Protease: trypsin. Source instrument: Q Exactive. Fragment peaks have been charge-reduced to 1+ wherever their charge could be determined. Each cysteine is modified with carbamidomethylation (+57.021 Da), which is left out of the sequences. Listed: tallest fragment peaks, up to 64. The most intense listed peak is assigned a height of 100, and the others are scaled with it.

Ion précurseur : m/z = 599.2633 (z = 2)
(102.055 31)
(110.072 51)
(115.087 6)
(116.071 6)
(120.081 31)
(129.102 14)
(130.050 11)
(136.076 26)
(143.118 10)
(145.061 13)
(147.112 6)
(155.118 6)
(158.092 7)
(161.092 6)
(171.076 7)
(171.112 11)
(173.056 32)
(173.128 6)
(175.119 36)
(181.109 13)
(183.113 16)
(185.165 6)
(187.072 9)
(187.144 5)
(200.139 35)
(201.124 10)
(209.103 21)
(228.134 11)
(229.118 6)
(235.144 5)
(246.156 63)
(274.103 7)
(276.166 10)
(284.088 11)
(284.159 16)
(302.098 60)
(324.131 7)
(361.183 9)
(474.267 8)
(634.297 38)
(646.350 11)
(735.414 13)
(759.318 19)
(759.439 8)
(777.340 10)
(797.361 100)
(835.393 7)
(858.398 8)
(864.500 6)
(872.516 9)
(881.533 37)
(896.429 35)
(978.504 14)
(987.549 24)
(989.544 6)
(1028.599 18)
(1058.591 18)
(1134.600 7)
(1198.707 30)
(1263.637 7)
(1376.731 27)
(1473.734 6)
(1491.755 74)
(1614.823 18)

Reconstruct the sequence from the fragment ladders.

The neutral mass is 1196.512 Da for the 2+ precursor at m/z 599.2633.

The y-ion series, read from the C-terminus, with a start of 19.018 (water plus a proton):
y1 175.119: +156.101 = R
y2 246.156: +71.037 = A
y3 361.183: +115.027 = D
y4 474.267: +113.084 = L/I
y5 634.297: +160.030 = C(+57.02)
y6 797.361: +163.064 = Y
y7 896.429: +99.068 = V
What remains between the final y ion and the whole peptide (MH+)? 301.09 = a gap that may be D + W (this step gives no order)

Here is the b series, read from the N-terminus and starting from a proton (1.007):
b2 173.056: +172.049 = a gap that may be D + G (this step gives no order)
b3 302.098: +129.042 = E

The steps fix (172.049 Da)EVYCLDAR, where a mass stands for residues that they leave open. Each L may be isoleucine.

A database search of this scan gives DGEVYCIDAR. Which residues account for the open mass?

172.049 = DG (calculated 172.048)
Peptide mass: 1196.513 Da (calculated).

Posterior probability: 99%
Fragment ions: {"y6": 797.361, "y2": 246.156, "b3": 302.098, "y5": 634.297, "y1": 175.119, "y7": 896.429, "b2": 173.056, "imm(E)": 102.055, "imm(Y)": 136.076, "a2": 145.061, "b3-18": 284.088, "y3": 361.183, "y4": 474.267, "y1-17": 158.092, "a3": 274.103}